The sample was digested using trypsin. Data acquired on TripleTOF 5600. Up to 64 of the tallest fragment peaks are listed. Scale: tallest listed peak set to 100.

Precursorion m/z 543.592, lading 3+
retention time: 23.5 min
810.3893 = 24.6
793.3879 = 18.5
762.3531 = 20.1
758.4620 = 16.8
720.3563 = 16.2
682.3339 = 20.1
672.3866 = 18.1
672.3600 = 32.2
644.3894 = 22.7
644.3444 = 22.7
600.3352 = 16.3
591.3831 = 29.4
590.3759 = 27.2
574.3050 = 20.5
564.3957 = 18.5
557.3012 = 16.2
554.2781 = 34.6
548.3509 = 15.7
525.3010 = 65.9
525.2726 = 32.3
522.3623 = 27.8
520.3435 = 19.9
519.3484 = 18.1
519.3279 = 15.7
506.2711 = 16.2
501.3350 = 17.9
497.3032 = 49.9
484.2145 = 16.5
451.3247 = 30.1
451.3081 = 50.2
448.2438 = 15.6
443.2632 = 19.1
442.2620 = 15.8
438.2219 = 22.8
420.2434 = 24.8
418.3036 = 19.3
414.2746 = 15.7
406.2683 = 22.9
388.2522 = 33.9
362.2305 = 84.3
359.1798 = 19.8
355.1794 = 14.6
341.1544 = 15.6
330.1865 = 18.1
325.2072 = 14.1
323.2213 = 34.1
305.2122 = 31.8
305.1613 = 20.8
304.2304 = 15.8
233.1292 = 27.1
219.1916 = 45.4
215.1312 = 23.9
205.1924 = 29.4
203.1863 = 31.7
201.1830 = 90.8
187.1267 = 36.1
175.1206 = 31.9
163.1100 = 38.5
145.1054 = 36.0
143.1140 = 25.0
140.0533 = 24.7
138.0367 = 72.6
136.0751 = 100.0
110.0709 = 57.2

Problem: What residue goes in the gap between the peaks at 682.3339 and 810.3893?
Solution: Gap: 128.0554 | Match: glutamine (Q) | Residue mass: 128.0586

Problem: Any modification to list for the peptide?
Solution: Yes, this peptide carries an iTRAQ 8-plex tag on the N-terminus and oxidation on M4.

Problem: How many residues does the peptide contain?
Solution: Residues: 10.

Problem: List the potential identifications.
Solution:
  [iTRAQ8plex]-GYFM[Oxidation]QQTMFR | 99%

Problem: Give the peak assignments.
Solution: Y immonium = 136.0751 | y1 = 175.1206 | y2-NH3 = 305.1613 | tag ion = 305.2122 | b1 = 362.2305 | a2 = 497.3032 | b2 = 525.3010 | y4 = 554.2781 | a3 = 644.3894 | b3 = 672.3600 | y5 = 682.3339 | y6-NH3 = 793.3879 | y6 = 810.3893

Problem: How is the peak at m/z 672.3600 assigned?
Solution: Ion b3 is the peak at m/z 672.3600: the first 3 residues (GYF), charge 1+.